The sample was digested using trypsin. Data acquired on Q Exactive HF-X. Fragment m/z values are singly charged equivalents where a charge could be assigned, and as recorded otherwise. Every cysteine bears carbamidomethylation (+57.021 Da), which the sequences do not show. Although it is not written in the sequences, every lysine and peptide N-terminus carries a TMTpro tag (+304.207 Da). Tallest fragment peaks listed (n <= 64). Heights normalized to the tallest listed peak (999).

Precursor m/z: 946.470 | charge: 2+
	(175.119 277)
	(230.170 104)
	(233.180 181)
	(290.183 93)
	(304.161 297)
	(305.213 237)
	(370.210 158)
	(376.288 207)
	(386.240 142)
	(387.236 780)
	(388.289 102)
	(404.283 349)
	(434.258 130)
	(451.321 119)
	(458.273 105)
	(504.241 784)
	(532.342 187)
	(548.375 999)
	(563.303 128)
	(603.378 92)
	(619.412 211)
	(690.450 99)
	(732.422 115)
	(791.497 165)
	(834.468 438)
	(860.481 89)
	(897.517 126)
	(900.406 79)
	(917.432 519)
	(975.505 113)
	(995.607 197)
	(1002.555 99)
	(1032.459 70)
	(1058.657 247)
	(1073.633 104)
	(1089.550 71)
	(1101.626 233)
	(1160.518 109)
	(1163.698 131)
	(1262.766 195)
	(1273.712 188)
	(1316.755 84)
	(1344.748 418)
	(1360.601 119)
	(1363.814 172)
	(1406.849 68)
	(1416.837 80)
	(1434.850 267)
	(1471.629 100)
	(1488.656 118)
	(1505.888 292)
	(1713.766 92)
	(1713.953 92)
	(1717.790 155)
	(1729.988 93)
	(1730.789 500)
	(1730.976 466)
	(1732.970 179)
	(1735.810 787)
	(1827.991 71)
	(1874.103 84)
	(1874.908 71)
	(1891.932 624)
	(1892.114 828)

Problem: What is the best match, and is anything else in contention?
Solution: VQAEQDNLADAEER, near certain

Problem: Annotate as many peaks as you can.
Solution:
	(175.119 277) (y1)
	(230.170 104) (unknown)
	(233.180 181) (unknown)
	(290.183 93) (unknown)
	(304.161 297) (y2)
	(305.213 237) (cleaved tag)
	(370.210 158) (unknown)
	(376.288 207) (a1)
	(386.240 142) (unknown)
	(387.236 780) (unknown)
	(388.289 102) (unknown)
	(404.283 349) (b1)
	(434.258 130) (unknown)
	(451.321 119) (unknown)
	(458.273 105) (unknown)
	(504.241 784) (y4)
	(532.342 187) (b2)
	(548.375 999) (unknown)
	(563.303 128) (unknown)
	(603.378 92) (b3)
	(619.412 211) (unknown)
	(690.450 99) (unknown)
	(732.422 115) (b4)
	(791.497 165) (unknown)
	(834.468 438) (unknown)
	(860.481 89) (b5)
	(897.517 126) (unknown)
	(900.406 79) (y8-17)
	(917.432 519) (y8)
	(975.505 113) (b6)
	(995.607 197) (unknown)
	(1002.555 99) (unknown)
	(1032.459 70) (y9)
	(1058.657 247) (unknown)
	(1073.633 104) (unknown)
	(1089.550 71) (b7)
	(1101.626 233) (unknown)
	(1160.518 109) (y10)
	(1163.698 131) (unknown)
	(1262.766 195) (unknown)
	(1273.712 188) (unknown)
	(1316.755 84) (unknown)
	(1344.748 418) (unknown)
	(1360.601 119) (y12)
	(1363.814 172) (unknown)
	(1406.849 68) (unknown)
	(1416.837 80) (unknown)
	(1434.850 267) (unknown)
	(1471.629 100) (y13-17)
	(1488.656 118) (y13)
	(1505.888 292) (unknown)
	(1713.766 92) (unknown)
	(1713.953 92) (unknown)
	(1717.790 155) (unknown)
	(1729.988 93) (unknown)
	(1730.789 500) (unknown)
	(1730.976 466) (unknown)
	(1732.970 179) (unknown)
	(1735.810 787) (unknown)
	(1827.991 71) (unknown)
	(1874.103 84) (unknown)
	(1874.908 71) (unknown)
	(1891.932 624) (precursor)
	(1892.114 828) (unknown)

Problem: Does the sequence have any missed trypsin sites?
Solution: Zero.

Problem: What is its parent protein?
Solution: Myosin-7 (MYH7, P12883), residues 891 to 904.

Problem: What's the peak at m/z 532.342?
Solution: m/z 532.342 is labelled b2, which refers to the first 2 residues (VQ), charge 1+.

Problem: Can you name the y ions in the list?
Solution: y1, y2, y4, y8, y9, y10, y12 and y13.